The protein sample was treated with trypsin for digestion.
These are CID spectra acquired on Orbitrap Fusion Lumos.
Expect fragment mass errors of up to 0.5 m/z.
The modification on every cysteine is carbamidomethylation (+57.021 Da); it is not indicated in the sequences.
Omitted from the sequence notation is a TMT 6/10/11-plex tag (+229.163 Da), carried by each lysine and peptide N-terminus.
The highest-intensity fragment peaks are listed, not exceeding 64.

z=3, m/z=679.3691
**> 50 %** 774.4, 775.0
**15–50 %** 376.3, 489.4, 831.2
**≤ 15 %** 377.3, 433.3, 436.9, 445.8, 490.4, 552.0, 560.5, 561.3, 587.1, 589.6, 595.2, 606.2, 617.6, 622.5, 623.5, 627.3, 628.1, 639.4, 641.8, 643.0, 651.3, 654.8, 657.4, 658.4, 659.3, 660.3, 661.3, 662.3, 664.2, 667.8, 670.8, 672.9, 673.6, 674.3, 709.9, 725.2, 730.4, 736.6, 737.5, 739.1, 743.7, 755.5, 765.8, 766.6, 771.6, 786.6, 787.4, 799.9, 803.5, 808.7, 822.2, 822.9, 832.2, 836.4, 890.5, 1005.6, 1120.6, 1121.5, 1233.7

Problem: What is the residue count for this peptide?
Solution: Number of residues: 14.

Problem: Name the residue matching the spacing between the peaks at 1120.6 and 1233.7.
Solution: The match is leucine or isoleucine (L/I): gap 113.1, residue mass 113.1.

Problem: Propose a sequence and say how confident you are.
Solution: VLEM(ox)TADDLENALK (near certain)

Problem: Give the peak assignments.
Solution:
- y_1, 376.3
- y_1 13C, 377.3
- y_2, 489.4
- y_2 13C, 490.4
- y_3, 560.5
- b_9^2, 617.6
- y_4-NH3, 657.4
- y_4, 674.3
- b_12-H2O^2 or b_12-NH3^2, 765.8
- b_12^2, 774.4
- y_5, 803.5
- b_13^2, 831.2
- b_6, 890.5
- b_7, 1005.6
- b_8, 1120.6
- b_8 13C, 1121.5
- b_9, 1233.7